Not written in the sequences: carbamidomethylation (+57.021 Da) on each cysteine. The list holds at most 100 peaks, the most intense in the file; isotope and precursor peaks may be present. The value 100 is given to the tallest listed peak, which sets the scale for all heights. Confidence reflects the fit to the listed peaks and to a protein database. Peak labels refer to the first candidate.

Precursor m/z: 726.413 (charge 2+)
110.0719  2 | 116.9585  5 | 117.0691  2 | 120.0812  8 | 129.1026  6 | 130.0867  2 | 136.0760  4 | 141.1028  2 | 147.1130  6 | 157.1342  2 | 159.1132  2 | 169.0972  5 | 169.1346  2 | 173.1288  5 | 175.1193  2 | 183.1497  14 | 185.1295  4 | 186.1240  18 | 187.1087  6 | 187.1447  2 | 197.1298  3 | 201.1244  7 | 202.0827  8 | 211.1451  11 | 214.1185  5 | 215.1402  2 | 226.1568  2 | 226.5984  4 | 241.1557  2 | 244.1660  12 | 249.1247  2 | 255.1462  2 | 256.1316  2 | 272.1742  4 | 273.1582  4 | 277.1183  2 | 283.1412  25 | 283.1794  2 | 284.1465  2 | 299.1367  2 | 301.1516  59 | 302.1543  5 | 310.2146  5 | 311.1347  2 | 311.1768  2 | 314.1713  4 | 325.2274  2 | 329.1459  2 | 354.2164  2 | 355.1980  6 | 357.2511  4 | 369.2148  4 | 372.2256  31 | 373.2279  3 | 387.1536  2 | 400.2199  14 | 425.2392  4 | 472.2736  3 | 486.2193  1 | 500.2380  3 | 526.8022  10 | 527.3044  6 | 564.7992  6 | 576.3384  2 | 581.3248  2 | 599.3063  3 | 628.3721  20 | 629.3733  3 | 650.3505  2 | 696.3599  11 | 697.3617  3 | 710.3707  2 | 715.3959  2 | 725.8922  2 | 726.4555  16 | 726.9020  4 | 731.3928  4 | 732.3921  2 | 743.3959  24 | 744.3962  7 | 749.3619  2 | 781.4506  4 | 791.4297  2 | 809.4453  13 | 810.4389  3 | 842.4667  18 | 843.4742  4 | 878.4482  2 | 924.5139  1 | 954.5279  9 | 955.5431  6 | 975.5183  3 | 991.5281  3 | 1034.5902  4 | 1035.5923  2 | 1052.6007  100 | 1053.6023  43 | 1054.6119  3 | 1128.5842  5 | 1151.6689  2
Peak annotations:
147.1130,y1+ +K
244.1660,y2+ +P
357.2511,y3+ +L
472.2736,y4+ +D
628.3721,y6+ +GV
743.3959,y7+ +N[Deamidated]
842.4667,y8+ +V
955.5431,y9+ +I
1052.6007,y10+ +P
526.8022,y10++
1151.6689,y11+ +V
576.3384,y11++
187.1087,b2+ +VS
301.1516,b3+ +N
400.2199,b4+ +V
129.1026,y1-H2O+
130.0867,y1-NH3+
226.1568,y2-H2O+
1034.5902,y10-H2O+
169.0972,b2-H2O+
283.1412,b3-H2O+
159.1132,a2+
273.1582,a3+
372.2256,a4+
169.1346,internal VP-CO
183.1497,internal PI-CO
186.1240,internal NV-CO
197.1298,internal VP
202.0827,internal SN
211.1451,internal PI
214.1185,internal NV
310.2146,internal VPI
387.1536,internal N[Deamidated]GVD
425.2392,internal PIVN[Deamidated]
284.1465,b3-H2O+ M+1
302.1543,b3+ M+1
373.2279,a4+ M+1
527.3044,y10++ M+1
629.3733,y6+ M+1
744.3962,y7+ M+1
843.4742,y8+ M+1
1035.5923,y10-H2O+ M+1
1053.6023,y10+ M+1
1054.6119,y10+ M+2
Rank 1: VSNVPIVN[Deamidated]GVDLPK
Confidence in the match: 99%
PTMs: deamidation on N8; Formula: C65H110N16O21; Share of listed intensity explained: 72%; Bonds covered: 11 of 13; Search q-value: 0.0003

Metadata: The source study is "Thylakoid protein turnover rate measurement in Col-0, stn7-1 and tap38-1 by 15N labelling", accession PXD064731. The analysed material came from Arabidopsis thaliana. Sample details: strain: Col-0; genotype: wild type; treatment: 15N metabolic labelling. Proteolysis: trypsin. The fragmentation method was HCD, and the measurements were made on Orbitrap Exploris 240.